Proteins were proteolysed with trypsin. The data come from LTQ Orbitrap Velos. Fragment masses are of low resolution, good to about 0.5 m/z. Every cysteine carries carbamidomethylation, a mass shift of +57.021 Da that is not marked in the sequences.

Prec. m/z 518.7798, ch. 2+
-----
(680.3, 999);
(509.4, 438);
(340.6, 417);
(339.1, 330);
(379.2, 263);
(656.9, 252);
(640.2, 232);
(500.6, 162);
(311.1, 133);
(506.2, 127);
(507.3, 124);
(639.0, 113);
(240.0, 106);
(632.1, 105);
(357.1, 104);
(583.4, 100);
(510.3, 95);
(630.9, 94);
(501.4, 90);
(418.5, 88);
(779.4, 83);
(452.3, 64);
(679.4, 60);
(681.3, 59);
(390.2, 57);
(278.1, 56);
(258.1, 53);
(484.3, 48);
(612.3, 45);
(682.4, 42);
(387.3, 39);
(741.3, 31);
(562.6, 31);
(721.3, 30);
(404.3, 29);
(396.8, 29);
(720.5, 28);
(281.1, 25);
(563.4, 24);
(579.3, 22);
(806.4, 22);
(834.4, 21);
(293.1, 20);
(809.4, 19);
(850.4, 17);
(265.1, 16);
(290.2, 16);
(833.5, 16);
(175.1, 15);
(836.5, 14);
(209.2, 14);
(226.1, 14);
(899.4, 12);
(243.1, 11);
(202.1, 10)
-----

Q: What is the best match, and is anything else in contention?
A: {"EQVPGFTPR(+6)": "confident"}

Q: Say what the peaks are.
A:
240.0,b2-H2O
258.1,b2
278.1,y2
339.1,b3-H2O
340.6,y6++
357.1,b3
379.2,y3
390.2,y7++
509.4,prec-H2O++
583.4,y5
640.2,b6-H2O
680.3,y6
681.3,y6 isotope
741.3,b7-H2O
779.4,y7

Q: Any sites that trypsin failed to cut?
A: No.